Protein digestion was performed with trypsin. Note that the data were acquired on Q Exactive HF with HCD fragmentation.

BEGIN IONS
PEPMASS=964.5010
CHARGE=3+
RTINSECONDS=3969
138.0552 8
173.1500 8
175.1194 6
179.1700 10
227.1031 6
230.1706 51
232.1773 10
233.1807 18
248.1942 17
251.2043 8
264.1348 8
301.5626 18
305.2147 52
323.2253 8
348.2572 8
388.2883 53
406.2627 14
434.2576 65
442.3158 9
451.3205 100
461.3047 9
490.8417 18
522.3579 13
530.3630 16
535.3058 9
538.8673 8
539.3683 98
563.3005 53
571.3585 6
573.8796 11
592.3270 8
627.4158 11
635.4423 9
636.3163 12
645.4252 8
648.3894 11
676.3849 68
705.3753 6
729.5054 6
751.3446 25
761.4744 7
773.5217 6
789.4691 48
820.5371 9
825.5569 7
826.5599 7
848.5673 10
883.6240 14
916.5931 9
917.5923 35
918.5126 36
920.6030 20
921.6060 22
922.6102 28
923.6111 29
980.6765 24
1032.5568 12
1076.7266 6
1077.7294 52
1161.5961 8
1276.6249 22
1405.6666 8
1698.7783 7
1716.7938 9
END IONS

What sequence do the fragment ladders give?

Charge 3+ and m/z 964.5010 put the neutral mass of the precursor at 2890.481 Da.

y ladder from the C-terminus, baseline water + proton = 19.018:
y1 451.3205: +432.3027 = K(+304.21)
y2 883.6240: +432.3035 = K(+304.21)
y3 980.6765: +97.0525 = P
y4 1077.7294: +97.0529 = P
What is left from the last y ion to MH+: 1813.76 = a gap of unknown composition

b ions read from the N-terminal end; the starting point is a proton (1.007):
b1 434.2576: +433.2503 = E with the terminal +304.21
b2 563.3005: +129.0429 = E
b3 676.3849: +113.0844 = L/I
b4 789.4691: +113.0842 = L/I
b5 918.5126: +129.0435 = E
b6 1032.5568: +114.0442 = N
b7 1161.5961: +129.0393 = E
b8 1276.6249: +115.0288 = D
b9 1405.6666: +129.0417 = E

b 1405.6666 plus y 1077.7294 differs from the neutral mass plus two protons by 409.10 = a gap of unknown composition

Reading, N- to C-terminus: (tmtpro)-EELLENEDE(409.10 Da)PPK(tmtpro)K(tmtpro) (unresolved stretches are given as masses). Mass does not tell L from I, so L stands for either.

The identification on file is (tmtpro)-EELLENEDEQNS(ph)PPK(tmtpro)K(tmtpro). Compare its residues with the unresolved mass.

- QNS(ph): calculated 409.100, observed 409.10
Calculated mass 2890.478 Da; observed 2890.481 Da.

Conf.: very high
Fragment annotation: 451.3205 is y1, 883.6240 is y2, 442.3158 is y2++, 980.6765 is y3, 490.8417 is y3++, 1077.7294 is y4, 539.3683 is y4++, 434.2576 is b1, 563.3005 is b2, 676.3849 is b3, 789.4691 is b4, 918.5126 is b5, 1032.5568 is b6, 1161.5961 is b7, 1276.6249 is b8, 1405.6666 is b9, 573.8796 is y5-H3PO4++, 1716.7938 is b12-H3PO4, 406.2627 is a1, 535.3058 is a2, 648.3894 is a3, 761.4744 is a4, 530.3630 is PK(tmtpro) internal, 627.4158 is PPK(tmtpro) internal, 305.2147 is intact tag